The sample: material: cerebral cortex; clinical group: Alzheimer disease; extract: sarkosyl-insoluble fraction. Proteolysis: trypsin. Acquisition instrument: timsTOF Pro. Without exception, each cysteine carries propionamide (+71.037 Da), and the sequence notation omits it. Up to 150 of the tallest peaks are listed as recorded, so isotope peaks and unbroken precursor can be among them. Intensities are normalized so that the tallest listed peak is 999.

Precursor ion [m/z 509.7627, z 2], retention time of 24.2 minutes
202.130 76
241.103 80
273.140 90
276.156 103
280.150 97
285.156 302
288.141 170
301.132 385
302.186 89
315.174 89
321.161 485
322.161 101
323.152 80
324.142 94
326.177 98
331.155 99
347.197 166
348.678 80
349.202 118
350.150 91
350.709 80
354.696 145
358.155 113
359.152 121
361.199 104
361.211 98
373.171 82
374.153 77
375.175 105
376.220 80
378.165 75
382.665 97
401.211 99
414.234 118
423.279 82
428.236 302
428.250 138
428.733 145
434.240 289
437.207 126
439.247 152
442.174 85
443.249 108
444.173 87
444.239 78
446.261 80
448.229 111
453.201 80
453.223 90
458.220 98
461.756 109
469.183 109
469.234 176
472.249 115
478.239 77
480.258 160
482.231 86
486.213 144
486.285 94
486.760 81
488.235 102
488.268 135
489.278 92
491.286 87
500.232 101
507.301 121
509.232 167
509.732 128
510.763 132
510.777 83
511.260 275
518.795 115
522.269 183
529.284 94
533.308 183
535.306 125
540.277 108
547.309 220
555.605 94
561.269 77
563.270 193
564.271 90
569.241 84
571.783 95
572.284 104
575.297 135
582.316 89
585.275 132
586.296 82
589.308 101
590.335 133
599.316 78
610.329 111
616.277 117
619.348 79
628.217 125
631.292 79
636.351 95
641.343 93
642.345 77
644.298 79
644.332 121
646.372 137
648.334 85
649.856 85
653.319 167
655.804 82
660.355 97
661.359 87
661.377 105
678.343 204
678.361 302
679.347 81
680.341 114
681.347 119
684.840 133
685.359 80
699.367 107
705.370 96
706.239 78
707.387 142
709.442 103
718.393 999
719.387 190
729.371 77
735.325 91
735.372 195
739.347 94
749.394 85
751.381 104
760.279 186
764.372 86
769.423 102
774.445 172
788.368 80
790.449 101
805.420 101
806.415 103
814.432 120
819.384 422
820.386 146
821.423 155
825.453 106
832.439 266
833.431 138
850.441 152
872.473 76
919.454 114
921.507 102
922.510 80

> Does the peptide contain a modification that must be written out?
No, nothing to report.

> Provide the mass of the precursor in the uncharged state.
Subtract 1.00728 from the m/z and multiply the result by 2: 1017.511 Da.

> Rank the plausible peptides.
1. YHGQVLCK - firm, 99%

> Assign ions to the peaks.
273.140 -> a2 | 285.156 -> internal GQV | 301.132 -> b2 | 321.161 -> y2 | 322.161 -> y2+i | 358.155 -> b3 | 428.236 -> y7²⁺ | 434.240 -> y3 | 458.220 -> a4 | 469.183 -> b4-NH3 | 486.213 -> b4 | 533.308 -> y4 | 585.275 -> b5 | 644.332 -> y5-NH3 | 661.377 -> y5 | 680.341 -> b6-H2O | 681.347 -> b6-NH3 | 718.393 -> y6

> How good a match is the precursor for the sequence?
Calculated m/z 509.7606 implies an error of +4.2 ppm.